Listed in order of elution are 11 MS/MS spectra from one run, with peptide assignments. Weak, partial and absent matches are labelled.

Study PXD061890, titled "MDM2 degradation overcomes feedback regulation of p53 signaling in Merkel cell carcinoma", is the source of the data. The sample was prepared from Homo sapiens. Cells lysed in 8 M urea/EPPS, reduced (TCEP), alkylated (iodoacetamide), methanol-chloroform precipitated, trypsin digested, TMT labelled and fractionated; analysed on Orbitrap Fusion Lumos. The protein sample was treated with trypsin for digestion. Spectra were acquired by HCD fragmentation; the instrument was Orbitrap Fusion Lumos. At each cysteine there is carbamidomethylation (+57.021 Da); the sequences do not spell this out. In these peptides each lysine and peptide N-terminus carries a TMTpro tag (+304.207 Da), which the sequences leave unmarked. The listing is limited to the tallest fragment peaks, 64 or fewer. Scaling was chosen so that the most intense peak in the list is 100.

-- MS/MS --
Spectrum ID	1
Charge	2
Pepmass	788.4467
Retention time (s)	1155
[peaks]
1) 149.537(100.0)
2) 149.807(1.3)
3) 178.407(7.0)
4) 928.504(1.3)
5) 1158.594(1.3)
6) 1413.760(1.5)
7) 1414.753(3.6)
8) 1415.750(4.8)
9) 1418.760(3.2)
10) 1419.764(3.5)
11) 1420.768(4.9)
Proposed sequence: ITEAPASEK + a sodium ion in place of a proton (+21.982 Da) (site open) (40%)
Labelled peaks: y6 = 928.504, y8 = 1158.594

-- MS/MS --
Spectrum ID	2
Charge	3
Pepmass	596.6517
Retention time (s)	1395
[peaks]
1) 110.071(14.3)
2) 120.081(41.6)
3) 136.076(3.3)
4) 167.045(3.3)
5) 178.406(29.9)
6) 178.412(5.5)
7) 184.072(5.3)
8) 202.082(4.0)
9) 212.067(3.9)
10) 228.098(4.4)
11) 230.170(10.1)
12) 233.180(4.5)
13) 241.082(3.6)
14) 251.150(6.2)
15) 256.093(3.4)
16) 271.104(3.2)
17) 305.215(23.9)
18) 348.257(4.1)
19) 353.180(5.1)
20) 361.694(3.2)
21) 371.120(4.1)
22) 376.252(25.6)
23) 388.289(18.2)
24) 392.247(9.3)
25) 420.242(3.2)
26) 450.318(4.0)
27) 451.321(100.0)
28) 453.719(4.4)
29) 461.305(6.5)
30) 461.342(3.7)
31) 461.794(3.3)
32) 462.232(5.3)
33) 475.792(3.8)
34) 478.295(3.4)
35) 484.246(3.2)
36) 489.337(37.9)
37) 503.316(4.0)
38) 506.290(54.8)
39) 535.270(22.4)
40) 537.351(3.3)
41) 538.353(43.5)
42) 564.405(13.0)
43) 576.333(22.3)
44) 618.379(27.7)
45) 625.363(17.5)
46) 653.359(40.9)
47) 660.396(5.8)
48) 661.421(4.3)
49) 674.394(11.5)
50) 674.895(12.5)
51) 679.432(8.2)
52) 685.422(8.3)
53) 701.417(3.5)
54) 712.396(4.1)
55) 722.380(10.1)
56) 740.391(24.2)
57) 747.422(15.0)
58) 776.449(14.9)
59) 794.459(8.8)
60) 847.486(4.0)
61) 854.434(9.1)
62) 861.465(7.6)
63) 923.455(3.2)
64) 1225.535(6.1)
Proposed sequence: SNFSNS(-h2o)ADDIK (75%) / SNFSNSAD(-h2o)DIK (10%)
The doubt is over which residue is modified.
Protein match: Chromobox protein homolog 5 (CBX5, P45973)
Residues: 92-102
Labelled peaks for the first candidate: imm(F) = 120.081, internal NS(-h2o) = 184.072, internal SN = 202.082, internal S(-h2o)AD = 256.093, internal SNS(-h2o) = 271.104, cleaved tag = 305.215, internal S(-h2o)ADD = 371.120, b1 = 392.247, y1 = 451.321, a2 = 478.295, b2 = 506.290, y2 = 564.405, a3 = 625.363, b3 = 653.359, y3-H2O = 661.421, y3 = 679.432, a4 = 712.396, b4-H2O = 722.380, b4 = 740.391, y4-H2O = 776.449, y4 = 794.459, y5-H2O = 847.486, b5 = 854.434, b6 = 923.455

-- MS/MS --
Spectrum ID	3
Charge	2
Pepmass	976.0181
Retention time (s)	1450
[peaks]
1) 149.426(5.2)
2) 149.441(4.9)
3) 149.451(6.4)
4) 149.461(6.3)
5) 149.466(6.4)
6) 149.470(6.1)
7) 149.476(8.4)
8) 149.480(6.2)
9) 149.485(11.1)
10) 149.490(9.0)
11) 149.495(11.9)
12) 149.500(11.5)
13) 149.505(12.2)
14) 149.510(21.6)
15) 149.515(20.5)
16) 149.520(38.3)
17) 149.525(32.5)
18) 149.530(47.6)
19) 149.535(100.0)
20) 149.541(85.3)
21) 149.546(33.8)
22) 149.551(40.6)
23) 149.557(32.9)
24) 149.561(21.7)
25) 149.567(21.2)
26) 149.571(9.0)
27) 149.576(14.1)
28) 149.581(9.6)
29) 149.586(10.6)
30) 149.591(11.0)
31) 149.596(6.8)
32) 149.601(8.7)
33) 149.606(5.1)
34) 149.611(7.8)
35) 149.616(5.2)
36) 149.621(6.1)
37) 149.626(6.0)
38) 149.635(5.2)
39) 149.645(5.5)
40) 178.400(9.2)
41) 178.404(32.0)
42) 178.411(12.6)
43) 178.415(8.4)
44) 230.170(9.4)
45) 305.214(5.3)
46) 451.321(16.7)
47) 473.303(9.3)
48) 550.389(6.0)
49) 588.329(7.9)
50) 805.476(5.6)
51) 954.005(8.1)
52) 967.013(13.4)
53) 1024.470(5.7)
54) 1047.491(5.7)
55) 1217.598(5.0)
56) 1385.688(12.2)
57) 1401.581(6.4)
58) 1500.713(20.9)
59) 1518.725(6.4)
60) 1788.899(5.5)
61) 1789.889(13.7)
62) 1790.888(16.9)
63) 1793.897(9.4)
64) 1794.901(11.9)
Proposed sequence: TNTLAVTGGEDDK plus a sodium ion in place of a proton (+21.982 Da), site not determined (40%)
Labelled peaks: cleaved tag = 305.214, y1 = 451.321, b5 = 805.476, parent-H2O++ = 967.013, y7 = 1047.491, y9 = 1217.598, b11 = 1385.688, b12 = 1500.713

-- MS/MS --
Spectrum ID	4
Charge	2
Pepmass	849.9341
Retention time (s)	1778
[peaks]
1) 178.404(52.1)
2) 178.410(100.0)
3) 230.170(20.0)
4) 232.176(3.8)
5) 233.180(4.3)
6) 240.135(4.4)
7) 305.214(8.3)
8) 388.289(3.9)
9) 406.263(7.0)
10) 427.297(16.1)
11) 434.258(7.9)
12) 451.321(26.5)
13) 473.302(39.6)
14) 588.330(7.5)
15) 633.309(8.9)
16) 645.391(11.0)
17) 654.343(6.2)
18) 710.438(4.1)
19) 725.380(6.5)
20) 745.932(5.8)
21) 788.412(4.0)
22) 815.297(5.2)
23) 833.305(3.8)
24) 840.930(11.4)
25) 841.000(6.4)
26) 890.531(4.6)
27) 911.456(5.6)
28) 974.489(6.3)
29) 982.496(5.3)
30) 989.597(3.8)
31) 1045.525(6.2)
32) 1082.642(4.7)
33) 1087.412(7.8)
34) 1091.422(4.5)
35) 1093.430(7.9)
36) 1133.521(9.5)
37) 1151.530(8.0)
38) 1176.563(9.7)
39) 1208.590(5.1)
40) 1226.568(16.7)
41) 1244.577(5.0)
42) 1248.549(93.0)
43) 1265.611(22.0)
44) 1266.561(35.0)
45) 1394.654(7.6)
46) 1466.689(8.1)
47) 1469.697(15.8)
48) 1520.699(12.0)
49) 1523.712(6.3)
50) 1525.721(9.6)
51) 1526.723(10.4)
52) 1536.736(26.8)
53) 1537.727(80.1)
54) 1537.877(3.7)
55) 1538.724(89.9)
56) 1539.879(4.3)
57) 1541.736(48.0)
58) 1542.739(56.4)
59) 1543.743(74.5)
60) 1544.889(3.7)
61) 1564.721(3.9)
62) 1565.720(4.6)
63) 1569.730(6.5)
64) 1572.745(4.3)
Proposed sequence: EGYAWAEDK plus a sodium ion in place of a proton (+21.982 Da), site not determined (90%)
Protein match: RNA-splicing ligase RtcB homolog (RTCB, Q9Y3I0)
Residues: 182-190
Labelled peaks: cleaved tag = 305.214, a1 = 406.263, b1 = 434.258, y1 = 451.321, y8++ = 633.309, b3 = 654.343, b4 = 725.380, y4 = 788.412, parent-H2O++ = 840.930, b5 = 911.456, y5 = 974.489, b6 = 982.496, y6 = 1045.525, b7 = 1133.521, y7 = 1208.590, b8 = 1248.549, y8 = 1265.611

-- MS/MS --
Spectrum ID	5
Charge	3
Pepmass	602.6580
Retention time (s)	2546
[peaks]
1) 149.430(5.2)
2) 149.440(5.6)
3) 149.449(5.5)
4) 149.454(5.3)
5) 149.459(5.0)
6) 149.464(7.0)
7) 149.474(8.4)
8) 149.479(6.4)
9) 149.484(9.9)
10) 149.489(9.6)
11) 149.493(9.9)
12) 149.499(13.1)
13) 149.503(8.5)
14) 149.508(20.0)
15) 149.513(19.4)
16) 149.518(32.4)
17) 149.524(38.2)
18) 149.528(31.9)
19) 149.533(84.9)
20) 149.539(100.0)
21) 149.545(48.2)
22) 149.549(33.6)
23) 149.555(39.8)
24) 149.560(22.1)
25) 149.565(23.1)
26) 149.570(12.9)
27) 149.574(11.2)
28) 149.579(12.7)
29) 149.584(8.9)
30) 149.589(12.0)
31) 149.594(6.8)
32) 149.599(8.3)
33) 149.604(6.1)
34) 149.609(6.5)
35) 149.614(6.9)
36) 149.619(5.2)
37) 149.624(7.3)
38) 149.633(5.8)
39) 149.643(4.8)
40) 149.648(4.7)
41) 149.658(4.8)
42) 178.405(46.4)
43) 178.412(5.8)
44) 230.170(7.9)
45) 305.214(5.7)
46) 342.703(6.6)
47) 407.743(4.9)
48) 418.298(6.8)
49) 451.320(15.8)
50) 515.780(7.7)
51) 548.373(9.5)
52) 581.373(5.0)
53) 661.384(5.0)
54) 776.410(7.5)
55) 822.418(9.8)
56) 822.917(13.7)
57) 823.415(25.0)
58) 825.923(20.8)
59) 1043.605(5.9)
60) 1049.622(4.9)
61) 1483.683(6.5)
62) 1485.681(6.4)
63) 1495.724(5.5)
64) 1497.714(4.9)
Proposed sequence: LQDDSEMLPK with a sodium ion in place of a proton (+21.982 Da); the site is not settled (40%)
Labelled peaks: cleaved tag = 305.214, b1 = 418.298, y1 = 451.320, y6++ = 515.780, y2 = 548.373, b3 = 661.384, b4 = 776.410

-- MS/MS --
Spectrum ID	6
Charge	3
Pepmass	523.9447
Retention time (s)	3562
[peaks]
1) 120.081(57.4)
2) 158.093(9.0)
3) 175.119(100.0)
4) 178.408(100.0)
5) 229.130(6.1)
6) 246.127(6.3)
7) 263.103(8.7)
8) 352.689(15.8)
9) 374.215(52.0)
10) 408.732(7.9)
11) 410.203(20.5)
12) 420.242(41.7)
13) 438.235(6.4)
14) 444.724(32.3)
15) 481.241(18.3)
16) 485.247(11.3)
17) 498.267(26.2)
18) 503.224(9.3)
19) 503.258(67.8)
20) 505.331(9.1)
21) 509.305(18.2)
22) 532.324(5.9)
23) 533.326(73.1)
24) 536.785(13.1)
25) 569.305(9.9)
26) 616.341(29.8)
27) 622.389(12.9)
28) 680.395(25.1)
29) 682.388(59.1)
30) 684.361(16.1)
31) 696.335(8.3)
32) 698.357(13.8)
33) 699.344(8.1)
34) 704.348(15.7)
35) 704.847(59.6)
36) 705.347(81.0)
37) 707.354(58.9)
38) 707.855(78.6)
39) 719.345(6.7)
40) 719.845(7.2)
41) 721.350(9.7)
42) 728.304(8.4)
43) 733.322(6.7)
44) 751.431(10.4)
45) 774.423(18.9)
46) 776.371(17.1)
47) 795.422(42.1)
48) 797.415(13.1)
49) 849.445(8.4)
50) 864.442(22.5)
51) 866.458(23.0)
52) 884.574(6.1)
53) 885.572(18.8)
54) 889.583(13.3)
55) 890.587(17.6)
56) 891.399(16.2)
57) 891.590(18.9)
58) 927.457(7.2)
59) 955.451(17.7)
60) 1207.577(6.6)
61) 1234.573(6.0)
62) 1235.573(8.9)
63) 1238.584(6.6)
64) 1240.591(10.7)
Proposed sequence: GFLEDLAPPER and a sodium ion in place of a proton (+21.982 Da), position not fixed by the fragments (90%)
Protein match: Nuclear pore complex protein Nup98-Nup96 (NUP98, P52948)
Residues: 1669-1679
Labelled peaks: imm(F) = 120.081, y1-NH3 = 158.093, y1 = 175.119, y7++ = 410.203, y4-NH3 = 481.241, y4 = 498.267, b2 = 509.305, y5 = 569.305, b3 = 622.389, y6 = 682.388, b4 = 751.431

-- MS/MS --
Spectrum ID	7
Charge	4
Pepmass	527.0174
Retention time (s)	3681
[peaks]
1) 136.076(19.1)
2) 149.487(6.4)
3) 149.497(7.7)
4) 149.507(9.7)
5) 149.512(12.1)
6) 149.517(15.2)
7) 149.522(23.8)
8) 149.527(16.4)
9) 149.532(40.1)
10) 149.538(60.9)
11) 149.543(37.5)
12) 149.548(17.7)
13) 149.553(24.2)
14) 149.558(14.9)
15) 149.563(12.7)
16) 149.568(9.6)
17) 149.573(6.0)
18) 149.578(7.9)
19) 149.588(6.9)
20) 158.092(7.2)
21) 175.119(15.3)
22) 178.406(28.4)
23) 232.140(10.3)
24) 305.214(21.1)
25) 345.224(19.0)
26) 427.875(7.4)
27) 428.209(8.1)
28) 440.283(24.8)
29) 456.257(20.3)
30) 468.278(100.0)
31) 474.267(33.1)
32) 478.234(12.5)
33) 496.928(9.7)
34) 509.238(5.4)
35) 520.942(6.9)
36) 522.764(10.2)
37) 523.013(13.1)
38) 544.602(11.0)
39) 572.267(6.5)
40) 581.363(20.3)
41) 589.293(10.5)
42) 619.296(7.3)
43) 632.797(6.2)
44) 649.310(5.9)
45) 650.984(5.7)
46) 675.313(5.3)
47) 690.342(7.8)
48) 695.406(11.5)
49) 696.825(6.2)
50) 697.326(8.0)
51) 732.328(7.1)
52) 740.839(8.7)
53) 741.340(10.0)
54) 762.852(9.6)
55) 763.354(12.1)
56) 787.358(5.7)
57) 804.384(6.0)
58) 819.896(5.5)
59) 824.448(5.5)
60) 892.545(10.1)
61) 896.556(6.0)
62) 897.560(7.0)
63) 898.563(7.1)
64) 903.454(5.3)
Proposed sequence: YINENLIVNTDELGR + a calcium ion in place of two protons (+37.947 Da) (site open) (90%)
Protein match: T-complex protein 1 subunit alpha (TCP1, P17987)
Residues: 131-145
Labelled peaks: imm(Y) = 136.076, y1-NH3 = 158.092, y1 = 175.119, y2 = 232.140, cleaved tag = 305.214, y3 = 345.224, a1 = 440.283, y4-H2O = 456.257, b1 = 468.278, y4 = 474.267, parent-NH3++++ = 522.764, parent-NH3++++ M+1 = 523.013, y5-NH3 = 572.267, b2 = 581.363, y5 = 589.293, y6 = 690.342, b3 = 695.406, y12-H2O++ = 696.825, y12-H2O++ M+1 = 697.326, y13++ = 762.852, y13++ M+1 = 763.354, y7-NH3 = 787.358, y7 = 804.384, y8 = 903.454

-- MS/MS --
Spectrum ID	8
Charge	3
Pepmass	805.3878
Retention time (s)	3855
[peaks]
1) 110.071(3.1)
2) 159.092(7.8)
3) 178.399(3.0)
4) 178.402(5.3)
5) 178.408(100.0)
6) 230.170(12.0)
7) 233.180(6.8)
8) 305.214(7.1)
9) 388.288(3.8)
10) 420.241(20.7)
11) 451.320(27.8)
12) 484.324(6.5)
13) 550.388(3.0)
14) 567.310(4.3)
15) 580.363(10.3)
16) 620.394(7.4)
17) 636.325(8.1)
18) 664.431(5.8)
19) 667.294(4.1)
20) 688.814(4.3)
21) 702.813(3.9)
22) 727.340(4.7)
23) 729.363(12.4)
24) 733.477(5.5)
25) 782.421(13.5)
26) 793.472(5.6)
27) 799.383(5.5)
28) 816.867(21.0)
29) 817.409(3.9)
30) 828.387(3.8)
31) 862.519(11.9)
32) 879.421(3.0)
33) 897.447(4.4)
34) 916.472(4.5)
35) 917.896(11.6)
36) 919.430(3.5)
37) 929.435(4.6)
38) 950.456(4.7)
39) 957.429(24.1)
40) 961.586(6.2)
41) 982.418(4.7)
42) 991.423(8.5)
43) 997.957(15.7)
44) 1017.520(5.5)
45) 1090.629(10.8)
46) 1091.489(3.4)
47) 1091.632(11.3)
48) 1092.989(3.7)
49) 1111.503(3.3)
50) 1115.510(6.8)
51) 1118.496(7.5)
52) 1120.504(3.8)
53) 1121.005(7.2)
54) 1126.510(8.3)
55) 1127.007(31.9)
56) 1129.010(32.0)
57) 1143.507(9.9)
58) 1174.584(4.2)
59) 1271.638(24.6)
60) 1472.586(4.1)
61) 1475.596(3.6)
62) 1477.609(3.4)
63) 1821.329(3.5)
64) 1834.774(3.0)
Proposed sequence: DFCTEWPAALDSDEK plus a sodium ion in place of a proton (+21.982 Da), site not determined (90%)
Protein match: Small ribosomal subunit protein mS35 (MRPS35, P82673)
Residues: 128-142
Labelled peaks: imm(W) = 159.092, cleaved tag = 305.214, b1 = 420.241, y1 = 451.320, b2 = 567.310, y2 = 580.363, y9++ = 636.325, b3 = 727.340, y10++ = 729.363, y4 = 782.421, parent-H2O+++ = 799.383, b4 = 828.387, y5 = 919.430, a5 = 929.435, b5 = 957.429, y14++ = 997.957, a6 = 1115.510, b6 = 1143.507, y8 = 1174.584, y9 = 1271.638, b13 = 1834.774

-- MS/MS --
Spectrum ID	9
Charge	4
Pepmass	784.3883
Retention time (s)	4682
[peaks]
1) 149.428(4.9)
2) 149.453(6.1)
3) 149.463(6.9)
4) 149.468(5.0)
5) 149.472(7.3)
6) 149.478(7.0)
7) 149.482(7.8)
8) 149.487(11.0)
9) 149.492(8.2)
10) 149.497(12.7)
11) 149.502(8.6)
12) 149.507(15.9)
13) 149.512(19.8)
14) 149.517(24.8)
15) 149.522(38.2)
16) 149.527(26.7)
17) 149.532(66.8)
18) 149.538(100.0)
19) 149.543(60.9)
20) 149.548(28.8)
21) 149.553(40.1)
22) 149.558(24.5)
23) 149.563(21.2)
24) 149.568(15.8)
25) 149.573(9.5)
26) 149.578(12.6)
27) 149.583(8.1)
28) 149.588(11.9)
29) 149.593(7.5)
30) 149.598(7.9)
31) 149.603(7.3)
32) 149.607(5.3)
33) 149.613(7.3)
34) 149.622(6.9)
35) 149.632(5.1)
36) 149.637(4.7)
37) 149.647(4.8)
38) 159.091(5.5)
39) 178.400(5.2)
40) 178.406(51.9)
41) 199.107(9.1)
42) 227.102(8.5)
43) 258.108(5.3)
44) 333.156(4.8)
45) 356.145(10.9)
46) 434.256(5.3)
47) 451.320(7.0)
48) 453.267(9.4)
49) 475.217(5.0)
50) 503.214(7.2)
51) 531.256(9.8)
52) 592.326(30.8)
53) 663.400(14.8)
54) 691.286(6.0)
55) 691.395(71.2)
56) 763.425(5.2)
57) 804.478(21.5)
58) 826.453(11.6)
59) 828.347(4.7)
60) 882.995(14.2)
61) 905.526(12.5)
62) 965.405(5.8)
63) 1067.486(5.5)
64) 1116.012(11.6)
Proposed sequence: ETGVITPEEFVAAGDHLVHHCPTWQ (90%)
Protein match: Ubiquitin-like-conjugating enzyme ATG3 (ATG3, Q9NT62)
Residues: 30-54
Labelled peaks: imm(W) = 159.091, y2 = 333.156, b1 = 434.256, y4 = 531.256, b3 = 592.326, a4 = 663.400, y5 = 691.286, b4 = 691.395, b5 = 804.478, y6 = 828.347, b6 = 905.526, y7 = 965.405

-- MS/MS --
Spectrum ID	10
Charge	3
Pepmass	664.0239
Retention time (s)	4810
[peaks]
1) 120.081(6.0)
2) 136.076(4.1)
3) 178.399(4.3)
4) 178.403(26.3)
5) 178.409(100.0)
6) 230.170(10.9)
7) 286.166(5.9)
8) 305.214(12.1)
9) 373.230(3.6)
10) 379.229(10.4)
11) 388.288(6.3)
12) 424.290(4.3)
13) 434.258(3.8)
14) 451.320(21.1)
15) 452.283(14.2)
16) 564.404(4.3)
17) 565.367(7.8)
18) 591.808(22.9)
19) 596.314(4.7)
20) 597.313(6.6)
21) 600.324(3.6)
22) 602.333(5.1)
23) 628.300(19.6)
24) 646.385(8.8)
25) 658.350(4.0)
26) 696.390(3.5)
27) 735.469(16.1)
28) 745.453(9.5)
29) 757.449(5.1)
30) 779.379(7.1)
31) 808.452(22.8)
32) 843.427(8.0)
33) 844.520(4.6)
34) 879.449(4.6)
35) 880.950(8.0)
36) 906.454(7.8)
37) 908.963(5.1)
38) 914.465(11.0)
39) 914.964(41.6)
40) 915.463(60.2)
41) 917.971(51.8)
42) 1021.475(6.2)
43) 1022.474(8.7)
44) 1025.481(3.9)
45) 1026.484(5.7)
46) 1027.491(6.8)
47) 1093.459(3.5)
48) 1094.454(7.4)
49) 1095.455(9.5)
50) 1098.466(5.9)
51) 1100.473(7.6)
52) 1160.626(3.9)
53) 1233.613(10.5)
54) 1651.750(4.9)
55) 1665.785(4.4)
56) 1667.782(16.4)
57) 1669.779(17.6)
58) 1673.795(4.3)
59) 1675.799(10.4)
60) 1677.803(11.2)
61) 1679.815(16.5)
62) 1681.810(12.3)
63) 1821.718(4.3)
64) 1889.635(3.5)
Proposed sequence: not identified

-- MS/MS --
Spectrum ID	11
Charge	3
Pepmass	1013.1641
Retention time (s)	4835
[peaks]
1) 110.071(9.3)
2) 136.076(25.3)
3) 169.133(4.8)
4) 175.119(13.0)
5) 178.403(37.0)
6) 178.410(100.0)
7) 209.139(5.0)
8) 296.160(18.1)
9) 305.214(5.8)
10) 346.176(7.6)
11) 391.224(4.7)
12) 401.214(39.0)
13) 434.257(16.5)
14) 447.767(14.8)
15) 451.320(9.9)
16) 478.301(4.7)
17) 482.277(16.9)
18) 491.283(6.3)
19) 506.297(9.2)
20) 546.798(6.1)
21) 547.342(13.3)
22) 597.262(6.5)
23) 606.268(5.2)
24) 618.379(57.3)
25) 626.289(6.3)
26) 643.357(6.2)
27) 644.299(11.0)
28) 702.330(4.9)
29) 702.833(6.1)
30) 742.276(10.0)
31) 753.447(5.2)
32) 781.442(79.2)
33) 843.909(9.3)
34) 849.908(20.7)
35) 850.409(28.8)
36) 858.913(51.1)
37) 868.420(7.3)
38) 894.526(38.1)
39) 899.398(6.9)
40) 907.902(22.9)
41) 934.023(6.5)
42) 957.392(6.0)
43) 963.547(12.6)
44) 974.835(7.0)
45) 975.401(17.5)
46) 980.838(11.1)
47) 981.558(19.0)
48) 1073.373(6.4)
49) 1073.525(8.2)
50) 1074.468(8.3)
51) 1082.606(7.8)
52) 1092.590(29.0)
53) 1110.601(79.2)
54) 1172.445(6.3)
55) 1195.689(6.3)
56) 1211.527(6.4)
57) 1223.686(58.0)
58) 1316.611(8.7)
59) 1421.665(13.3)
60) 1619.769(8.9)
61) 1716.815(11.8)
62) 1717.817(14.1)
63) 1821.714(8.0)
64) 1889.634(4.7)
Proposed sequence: ELAYLSELPPTPLHVSEDSSS(ph)PER (70%) / ELAYLSELPPTPLHVSEDS(ph)SSPER (20%) / ELAYLSELPPTPLHVSEDSS(ph)SPER (10%)
The doubt is over which residue is modified.
Protein match: NAD-dependent protein deacetylase sirtuin-1 (SIRT1, Q96EB6)
Residues: 520-543
Labelled peaks for the first candidate: imm(H) = 110.071, imm(Y) = 136.076, y1 = 175.119, internal PPT = 296.160, cleaved tag = 305.214, y3 = 401.214, b1 = 434.257, internal PPTPL = 506.297, b2 = 547.342, y11-H3PO4++ = 606.268, b3 = 618.379, internal PPTPLH = 643.357, y6-H3PO4 = 644.299, y6 = 742.276, a4 = 753.447, b4 = 781.442, y16-H3PO4++ = 858.913, b5 = 894.526, y16++ = 907.902, b6-H2O = 963.547, y9-H3PO4 = 975.401, b6 = 981.558, y9 = 1073.373, y10-H3PO4 = 1074.468, a7 = 1082.606, b7-H2O = 1092.590, b7 = 1110.601, y10 = 1172.445, a8 = 1195.689, y11-H3PO4 = 1211.527, b8 = 1223.686, y13-H3PO4 = 1421.665, y15-H3PO4 = 1619.769, y16-H3PO4 = 1716.815, y16-H3PO4 M+1 = 1717.817